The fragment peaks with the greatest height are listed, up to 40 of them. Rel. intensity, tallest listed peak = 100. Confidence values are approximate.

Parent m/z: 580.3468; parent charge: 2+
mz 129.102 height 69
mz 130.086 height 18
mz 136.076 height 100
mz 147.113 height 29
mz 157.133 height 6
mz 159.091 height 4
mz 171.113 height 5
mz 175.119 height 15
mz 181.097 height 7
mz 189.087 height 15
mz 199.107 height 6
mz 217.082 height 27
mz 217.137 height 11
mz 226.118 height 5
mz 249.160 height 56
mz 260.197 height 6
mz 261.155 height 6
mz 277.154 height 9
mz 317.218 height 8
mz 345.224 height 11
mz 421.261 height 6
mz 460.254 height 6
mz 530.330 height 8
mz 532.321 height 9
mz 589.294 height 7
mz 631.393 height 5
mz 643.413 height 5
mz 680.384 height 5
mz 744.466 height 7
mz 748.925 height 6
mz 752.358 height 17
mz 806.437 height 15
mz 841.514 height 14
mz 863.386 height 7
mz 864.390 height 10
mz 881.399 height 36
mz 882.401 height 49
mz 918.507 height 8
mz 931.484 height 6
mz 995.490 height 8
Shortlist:
#1 KLTC[+57.0215]NLGILK, probability 0.90
Molecular formula: C51H94N14O14S | Share of listed intensity explained: 20% | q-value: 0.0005 | Species: Fervidobacterium pennivorans | Observed mass: 1158.679 Da | Stretches of unproven order: K1-L2, T3-I8
Peak assignments: y1-H2O+ at 129.102, y1-NH3+ at 130.086, y1+ at 147.113, y2+ at 260.197, y8+ at 918.507
Likely interfering peptide: YIEYEDVAR (2+), giving y1+ at 175.119, b2+ at 277.154, y3+ at 345.224, y4+ at 460.254, y5+ at 589.294, y6+ at 752.358, y7+ at 881.399

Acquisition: Source species: Fervidobacterium pennivorans DSM 9078. Sample details: strain: DSM 9078; genome: CP003260. Proteolysis was carried out with trypsin. Analysis was carried out on Orbitrap Exploris 480.